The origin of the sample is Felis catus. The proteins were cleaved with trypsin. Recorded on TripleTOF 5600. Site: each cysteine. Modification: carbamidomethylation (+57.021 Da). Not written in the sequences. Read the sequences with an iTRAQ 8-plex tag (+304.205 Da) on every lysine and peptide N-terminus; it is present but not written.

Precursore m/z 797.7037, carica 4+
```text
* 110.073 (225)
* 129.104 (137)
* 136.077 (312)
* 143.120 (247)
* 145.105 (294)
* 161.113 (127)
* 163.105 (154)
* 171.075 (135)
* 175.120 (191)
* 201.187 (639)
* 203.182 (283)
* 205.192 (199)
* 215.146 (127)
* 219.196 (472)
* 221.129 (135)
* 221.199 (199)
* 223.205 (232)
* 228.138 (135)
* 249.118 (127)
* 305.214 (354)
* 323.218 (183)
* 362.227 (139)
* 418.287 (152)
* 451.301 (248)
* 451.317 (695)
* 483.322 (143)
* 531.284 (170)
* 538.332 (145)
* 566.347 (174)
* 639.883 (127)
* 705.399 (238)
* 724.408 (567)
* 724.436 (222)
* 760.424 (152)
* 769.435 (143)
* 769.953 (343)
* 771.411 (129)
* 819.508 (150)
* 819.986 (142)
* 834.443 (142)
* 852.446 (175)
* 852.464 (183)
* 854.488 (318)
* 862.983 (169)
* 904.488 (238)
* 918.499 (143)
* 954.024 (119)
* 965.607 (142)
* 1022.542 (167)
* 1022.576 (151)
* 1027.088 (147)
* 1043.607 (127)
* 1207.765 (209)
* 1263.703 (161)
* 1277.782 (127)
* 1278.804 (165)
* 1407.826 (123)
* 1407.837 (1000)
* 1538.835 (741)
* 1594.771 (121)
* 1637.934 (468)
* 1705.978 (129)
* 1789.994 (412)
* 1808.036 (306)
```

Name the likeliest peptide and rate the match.
KIDLEAEMVSTVAGIGIQGTDK
Reliability: 0.99

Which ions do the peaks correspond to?
y1 451.317
y2 566.347
y4 724.408
y5 852.464
y7 1022.576
y10 1263.703
b3 965.607
b3(2+) 483.322
b5 1207.765
b6 1278.804
b7 1407.826
b8(2+) 769.953
b9 1637.934
b10(2+) 862.983
b14(2+) 1027.088
b10-17(2+) 854.488
b11-18 1808.036
b12-18(2+) 954.024
intact tag 305.214

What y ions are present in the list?
y1, y2, y4, y5, y7 and y10.

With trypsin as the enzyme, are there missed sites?
Count: 1. Location: after K1.

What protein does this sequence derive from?
Thioredoxin domain-containing protein (NHLRC2, A0ABI7W2P1), residues 303 to 324.